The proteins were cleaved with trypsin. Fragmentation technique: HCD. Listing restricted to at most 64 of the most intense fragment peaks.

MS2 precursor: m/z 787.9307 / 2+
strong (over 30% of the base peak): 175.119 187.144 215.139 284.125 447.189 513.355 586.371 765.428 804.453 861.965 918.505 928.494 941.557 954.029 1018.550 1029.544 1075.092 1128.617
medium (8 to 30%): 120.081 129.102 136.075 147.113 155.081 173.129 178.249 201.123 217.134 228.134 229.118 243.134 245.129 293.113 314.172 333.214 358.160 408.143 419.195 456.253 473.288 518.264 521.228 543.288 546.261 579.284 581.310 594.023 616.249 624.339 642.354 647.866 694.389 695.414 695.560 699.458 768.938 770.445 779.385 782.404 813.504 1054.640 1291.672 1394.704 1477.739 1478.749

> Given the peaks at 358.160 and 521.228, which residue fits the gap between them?
The separation is 163.068, consistent with tyrosine (Y) at residue mass 163.063.

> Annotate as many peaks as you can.
y1 +R 175.12
y4 +AQV 473.29
y5 +I 586.37
y6 +I 699.46
y7 +N 813.50
y8 +Q 941.56
y9 +L 1054.64
b2 +ID 229.12
b3 +E 358.16
b4 +Y 521.23
y4-NH3 456.25
a2 201.12
int(DEY) 408.14
immonium Y 136.08

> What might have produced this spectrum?
IDEYLQNIIAQVR
Estimated probability: 0.99

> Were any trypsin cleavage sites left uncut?
No site was missed.